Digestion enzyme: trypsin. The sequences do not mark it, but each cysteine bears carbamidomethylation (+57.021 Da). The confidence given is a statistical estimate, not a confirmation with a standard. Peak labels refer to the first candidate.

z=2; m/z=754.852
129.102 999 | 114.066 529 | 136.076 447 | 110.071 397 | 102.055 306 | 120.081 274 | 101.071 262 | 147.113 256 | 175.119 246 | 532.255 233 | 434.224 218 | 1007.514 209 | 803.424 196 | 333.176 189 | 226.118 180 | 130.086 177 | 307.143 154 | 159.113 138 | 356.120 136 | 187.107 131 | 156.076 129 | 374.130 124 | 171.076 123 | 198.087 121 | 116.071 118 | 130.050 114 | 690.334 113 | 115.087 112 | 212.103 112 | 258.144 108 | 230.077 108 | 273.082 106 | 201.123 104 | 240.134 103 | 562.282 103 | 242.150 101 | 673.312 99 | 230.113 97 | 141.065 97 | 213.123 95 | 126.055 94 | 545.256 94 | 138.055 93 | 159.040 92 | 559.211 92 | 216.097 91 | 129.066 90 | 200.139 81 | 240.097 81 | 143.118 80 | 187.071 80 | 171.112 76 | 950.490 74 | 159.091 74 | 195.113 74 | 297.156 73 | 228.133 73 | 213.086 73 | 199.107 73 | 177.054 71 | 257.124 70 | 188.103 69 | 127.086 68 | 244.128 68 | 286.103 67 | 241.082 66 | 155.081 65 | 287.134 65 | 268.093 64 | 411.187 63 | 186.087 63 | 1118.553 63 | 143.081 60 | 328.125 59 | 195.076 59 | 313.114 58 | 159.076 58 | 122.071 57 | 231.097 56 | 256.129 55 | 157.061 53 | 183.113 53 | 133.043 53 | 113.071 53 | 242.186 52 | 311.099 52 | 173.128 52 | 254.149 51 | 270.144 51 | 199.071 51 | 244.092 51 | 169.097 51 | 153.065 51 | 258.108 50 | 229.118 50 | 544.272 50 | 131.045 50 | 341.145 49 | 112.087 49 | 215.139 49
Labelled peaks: 147.113 is y1+ +K, 333.176 is y3+ +GE, 434.224 is y4+ +T, 562.282 is y5+ +Q, 690.334 is y6+ +Q, 803.424 is y7+ +L, 950.490 is y8+ +F, 1007.514 is y9+ +G, 159.040 is b1+ +[Carbamyl]-D, 273.082 is b2+ +N, 374.130 is b3+ +T, 559.211 is b5+ +QG, 129.102 is y1-H2O+, 130.086 is y1-NH3+, 258.144 is y2-H2O+, 544.272 is y5-H2O+, 545.256 is y5-NH3+, 673.312 is y6-NH3+, 1118.553 is y10-NH3+, 356.120 is b3-H2O+, 131.045 is a1+, 287.134 is internal-TQG, 101.071 is immonium Q, 102.055 is immonium E, 120.081 is immonium F
Candidates:
1. [Carbamyl]-DNTQGFLQQTGEK, 0.90
Modifications: carbamylation on the N-terminus | Formula: C62H97N19O25 | Calculated monoisotopic mass: 1507.6903 Da | Bond coverage: 11 of 12 | Residues whose order the peaks leave open: G11-E12